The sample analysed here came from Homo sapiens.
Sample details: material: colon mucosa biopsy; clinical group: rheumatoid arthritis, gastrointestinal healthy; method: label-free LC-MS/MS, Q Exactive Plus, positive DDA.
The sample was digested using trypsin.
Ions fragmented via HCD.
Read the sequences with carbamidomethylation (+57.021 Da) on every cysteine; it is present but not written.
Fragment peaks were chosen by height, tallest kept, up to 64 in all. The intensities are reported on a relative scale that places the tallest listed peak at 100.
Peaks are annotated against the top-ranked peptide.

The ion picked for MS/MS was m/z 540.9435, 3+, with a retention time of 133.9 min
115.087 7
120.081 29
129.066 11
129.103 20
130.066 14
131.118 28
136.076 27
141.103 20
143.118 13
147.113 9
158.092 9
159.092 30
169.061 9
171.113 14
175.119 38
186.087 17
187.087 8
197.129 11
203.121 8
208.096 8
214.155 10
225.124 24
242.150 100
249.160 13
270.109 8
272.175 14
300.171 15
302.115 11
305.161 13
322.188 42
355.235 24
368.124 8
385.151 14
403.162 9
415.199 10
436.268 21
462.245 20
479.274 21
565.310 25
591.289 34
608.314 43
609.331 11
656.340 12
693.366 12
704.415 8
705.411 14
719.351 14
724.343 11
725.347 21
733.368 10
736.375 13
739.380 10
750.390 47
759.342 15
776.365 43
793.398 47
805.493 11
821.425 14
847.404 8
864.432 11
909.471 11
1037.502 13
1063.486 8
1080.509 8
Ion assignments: 175.12 y1, 322.19 y2, 479.27 y3, 608.31 y4, 736.38 y5, 793.40 y6, 864.43 y7, 1080.51 y9, 242.15 b2, 355.24 b3, 656.34 b5, 158.09 y1-NH3, 305.16 y2-NH3, 462.25 y3-NH3, 591.29 y4-NH3, 719.35 y5-NH3, 776.37 y6-NH3, 847.40 y7-NH3, 1063.49 y9-NH3, 225.12 b2-NH3, 739.38 b6-H2O, 214.16 a2, 129.07 int(AG), 186.09 int(GQ), 272.18 int(LW-CO), 300.17 int(LW), 302.12 int(WD), 385.15 int(WDT-H2O), 403.16 int(WDT), 415.20 int(LWD), 120.08 imm F, 159.09 imm W
Peptide matches: {"LQLWDTAGQER[Deamidated]FR": 0.99}
PTMs: citrullination on R11; Theoretical neutral mass: 1619.8056 Da; Mass error: +1.9 ppm; Observed mass: 1619.809 Da